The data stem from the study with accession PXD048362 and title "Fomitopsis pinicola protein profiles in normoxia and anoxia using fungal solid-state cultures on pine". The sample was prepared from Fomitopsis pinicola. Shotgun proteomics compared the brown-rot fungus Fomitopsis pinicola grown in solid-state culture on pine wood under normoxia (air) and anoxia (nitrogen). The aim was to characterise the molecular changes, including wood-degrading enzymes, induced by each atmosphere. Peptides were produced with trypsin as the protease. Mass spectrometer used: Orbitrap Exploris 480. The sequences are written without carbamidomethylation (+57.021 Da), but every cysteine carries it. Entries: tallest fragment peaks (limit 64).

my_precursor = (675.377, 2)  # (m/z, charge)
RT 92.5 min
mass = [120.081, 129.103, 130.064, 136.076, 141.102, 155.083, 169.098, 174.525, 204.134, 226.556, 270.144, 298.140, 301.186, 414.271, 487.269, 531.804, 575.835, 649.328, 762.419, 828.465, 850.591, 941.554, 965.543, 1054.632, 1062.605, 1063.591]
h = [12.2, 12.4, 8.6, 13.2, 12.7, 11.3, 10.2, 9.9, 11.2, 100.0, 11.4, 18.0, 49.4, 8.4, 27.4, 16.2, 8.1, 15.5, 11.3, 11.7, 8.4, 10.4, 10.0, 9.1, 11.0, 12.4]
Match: SSLPGFSFLLPGK, 90%
Modified residues: none | Chemical formula: C65H100N14O17 | Calculated monoisotopic mass: 1348.7391 Da | Share of listed intensity explained: 32% | Bond coverage: 5 of 12 | Protein match: Uncharacterized protein (FOMPIDRAFT_1116789, S8FY17) | Location: 201-213 | Neutral mass: 1348.739 Da | Order not shown by the fragments: S1-L3, G5-L9, G12-K13
Peaks accounted for:
- y2, 204.134
- y3, 301.186
- y4, 414.271
- y9, 965.543
- y10, 1062.605
- y10++, 531.804
- y1-H2O, 129.103
- b3-H2O, 270.144
- immonium F, 120.081